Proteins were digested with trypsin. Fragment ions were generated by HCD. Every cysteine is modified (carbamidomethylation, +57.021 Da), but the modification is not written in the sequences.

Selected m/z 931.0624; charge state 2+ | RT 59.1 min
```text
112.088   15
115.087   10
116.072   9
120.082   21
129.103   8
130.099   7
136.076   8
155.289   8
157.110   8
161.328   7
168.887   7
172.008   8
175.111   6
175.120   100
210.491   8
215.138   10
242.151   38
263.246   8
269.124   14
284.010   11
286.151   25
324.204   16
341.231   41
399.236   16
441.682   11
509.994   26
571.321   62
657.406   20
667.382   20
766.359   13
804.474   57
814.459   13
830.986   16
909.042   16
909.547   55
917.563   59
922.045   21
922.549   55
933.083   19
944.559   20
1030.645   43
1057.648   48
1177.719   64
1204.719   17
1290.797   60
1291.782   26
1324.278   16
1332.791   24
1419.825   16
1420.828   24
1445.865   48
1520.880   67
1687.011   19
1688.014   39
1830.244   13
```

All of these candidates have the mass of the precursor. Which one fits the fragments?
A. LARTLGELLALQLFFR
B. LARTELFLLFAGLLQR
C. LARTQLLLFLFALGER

The answer is B. Matching the b and y ions to the spectrum gives 5 for A, 17 for B and 6 for C.

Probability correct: 99%
Peak labels: 112.088: imm R-NH3; 120.082: imm F; 157.110: y1-H2O+; 175.120: y1+; 242.151: internal LQ; 286.151: y2-NH3+; 324.204: b3-NH3+; 341.231: b3+; 399.236: y3-NH3+; 571.321: b5+; 657.406: y6+; 667.382: b6-NH3+; 804.474: y7+; 814.459: b7-NH3+; 917.563: y8+; 922.045: prec-H2O++; 922.549: prec-NH3++; 944.559: b8+; 1030.645: y9+; 1057.648: b9+; 1177.719: y10+; 1204.719: b10+; 1290.797: y11+; 1332.791: b12+; 1419.825: y12+; 1420.828: y12+ M+1; 1445.865: b13+; 1520.880: y13+; 1687.011: b15+